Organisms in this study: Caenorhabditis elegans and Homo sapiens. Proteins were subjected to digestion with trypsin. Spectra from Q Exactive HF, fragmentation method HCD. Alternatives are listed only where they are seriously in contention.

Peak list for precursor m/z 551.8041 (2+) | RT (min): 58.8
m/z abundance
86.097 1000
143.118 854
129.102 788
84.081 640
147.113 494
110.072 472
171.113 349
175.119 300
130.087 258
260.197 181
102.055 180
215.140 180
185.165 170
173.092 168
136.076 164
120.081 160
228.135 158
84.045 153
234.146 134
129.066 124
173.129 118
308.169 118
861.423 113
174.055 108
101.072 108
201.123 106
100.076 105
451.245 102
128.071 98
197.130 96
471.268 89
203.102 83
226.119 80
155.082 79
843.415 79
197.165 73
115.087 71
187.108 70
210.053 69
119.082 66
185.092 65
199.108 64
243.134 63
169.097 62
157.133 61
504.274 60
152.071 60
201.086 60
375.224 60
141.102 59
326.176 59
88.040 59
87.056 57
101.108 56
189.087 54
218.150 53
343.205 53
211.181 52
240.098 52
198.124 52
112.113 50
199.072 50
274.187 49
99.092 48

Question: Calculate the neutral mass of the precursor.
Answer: First m/z − 1.00728, then × 2: 1101.594 Da.

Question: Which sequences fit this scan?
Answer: KIELDEDLK
Chance of being right: 0.99
Other candidates: none

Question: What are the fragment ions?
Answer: 147.113 y1, 260.197 y2, 375.224 y3, 504.274 y4, 861.423 y7, 843.415 b7, 129.102 y1-18, 130.087 y1-17, 234.146 b4-17^2, 101.108 a1, 84.045 immonium E-18, 84.081 immonium K-17, 86.097 immonium L/I, 88.040 immonium D, 102.055 immonium E